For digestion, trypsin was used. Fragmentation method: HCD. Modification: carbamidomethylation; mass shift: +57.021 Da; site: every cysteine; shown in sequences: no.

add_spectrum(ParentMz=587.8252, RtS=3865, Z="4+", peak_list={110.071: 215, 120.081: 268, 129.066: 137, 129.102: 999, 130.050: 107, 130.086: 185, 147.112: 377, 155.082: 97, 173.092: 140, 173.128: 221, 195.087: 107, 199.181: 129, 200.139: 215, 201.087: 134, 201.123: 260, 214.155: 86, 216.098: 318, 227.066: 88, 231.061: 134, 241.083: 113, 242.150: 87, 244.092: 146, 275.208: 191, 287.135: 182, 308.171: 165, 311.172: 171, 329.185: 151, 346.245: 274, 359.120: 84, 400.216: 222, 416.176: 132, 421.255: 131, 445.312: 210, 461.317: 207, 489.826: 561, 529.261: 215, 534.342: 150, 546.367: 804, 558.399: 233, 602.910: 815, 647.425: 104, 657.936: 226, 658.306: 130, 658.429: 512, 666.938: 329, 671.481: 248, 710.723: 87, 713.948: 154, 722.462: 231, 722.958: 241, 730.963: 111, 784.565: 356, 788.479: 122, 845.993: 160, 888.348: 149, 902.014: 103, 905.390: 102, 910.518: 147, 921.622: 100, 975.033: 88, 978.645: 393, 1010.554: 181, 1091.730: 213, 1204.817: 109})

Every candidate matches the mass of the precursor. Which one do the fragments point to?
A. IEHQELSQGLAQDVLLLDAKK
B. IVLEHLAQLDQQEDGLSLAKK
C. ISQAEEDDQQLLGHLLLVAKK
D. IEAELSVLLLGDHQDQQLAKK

(C)
Matches among the b and y ions: 3 for A, 4 for B, 28 for C and 3 for D.

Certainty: confident, 99%
Ion assignments:
ion	m/z
immonium H	110.071
y1-H2O	129.102
y1-NH3	130.086
y1	147.112
int. AE-CO	173.092
a2	173.128
int. GH	195.087
int. AK	200.139
int. AE	201.087
b2	201.123
int. QL-CO	214.155
int. SQ	216.098
int. DD	231.061
int. QL	242.150
int. DQ	244.092
y2	275.208
int. SQA	287.135
int. LGH	308.171
b3-H2O	311.172
b3	329.185
y3	346.245
int. DDQ	359.120
b4	400.216
int. SQAE	416.176
int. LLGH	421.255
y4	445.312
y8^2+	461.317
y9^2+	489.826
b5	529.261
y10^2+	546.367
y5	558.399
y11^2+	602.910
b6	658.306
y12-NH3^2+	658.429
y12^2+	666.938
y6	671.481
y13-NH3^2+	722.462
y13-NH3^2+ M+1	722.958
y13^2+	730.963
y7	784.565
y14^2+	788.479
y15^2+	845.993
b8	888.348
y16-NH3^2+	902.014
y16^2+	910.518
y8	921.622
y17^2+	975.033
y9	978.645
y18^2+	1010.554
y10	1091.730
y11	1204.817